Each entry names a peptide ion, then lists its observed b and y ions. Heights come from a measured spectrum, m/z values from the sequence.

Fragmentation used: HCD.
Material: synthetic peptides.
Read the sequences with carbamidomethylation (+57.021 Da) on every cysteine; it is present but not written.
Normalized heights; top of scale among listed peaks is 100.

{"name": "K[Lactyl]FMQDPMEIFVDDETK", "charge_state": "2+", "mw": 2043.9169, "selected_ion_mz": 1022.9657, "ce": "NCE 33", "mz_array": [147.113, 248.160, 348.192, 377.203, 479.232, 492.230, 607.257, 706.325, 722.318, 853.394, 966.478, 1095.520, 1226.561, 1323.614, 1438.641, 1697.740], "intensity_array": [6, 13, 87, 5, 56, 20, 30, 23, 13, 49, 21, 11, 7, 100, 23, 13], "label": ["y1", "y2", "b2", "y3", "b3", "y4", "y5", "y6", "b5", "y7", "y8", "y9", "y10", "y11", "y12", "y14"]}

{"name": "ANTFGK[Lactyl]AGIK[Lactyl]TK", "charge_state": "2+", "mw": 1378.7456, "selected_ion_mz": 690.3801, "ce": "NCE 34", "mz_array": [147.113, 186.087, 248.160, 287.135, 448.277, 617.327, 618.382, 689.419, 889.535, 946.557, 1093.625, 1194.673, 1233.647], "intensity_array": [100, 14, 6, 8, 13, 11, 16, 23, 8, 27, 8, 6, 78], "label": ["y1", "b2", "y2", "b3", "y3", "b11²⁺", "y5", "y6", "y7", "y8", "y9", "y10", "b11"]}

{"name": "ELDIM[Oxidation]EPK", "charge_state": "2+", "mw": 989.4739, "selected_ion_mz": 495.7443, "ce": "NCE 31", "mz_array": [147.113, 243.134, 244.166, 260.625, 317.167, 358.161, 373.208, 374.681, 431.223, 471.245, 520.244, 633.328, 747.323, 748.355, 861.439], "intensity_array": [16, 10, 89, 1, 12, 3, 13, 3, 4, 1, 100, 34, 1, 96, 6], "label": ["y1", "b2", "y2", "y4²⁺", "y5²⁺", "b3", "y3", "y6²⁺", "y7²⁺", "b4", "y4", "y5", "b6", "y6", "y7"]}

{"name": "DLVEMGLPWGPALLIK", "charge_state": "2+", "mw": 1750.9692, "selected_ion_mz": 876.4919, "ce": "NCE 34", "mz_array": [147.113, 229.118, 260.197, 328.187, 373.281, 457.229, 645.291, 654.455, 711.476, 994.608], "intensity_array": [28, 79, 14, 25, 15, 11, 11, 14, 32, 100], "label": ["y1", "b2", "y2", "b3", "y3", "b4", "b6", "y6", "y7", "y9"]}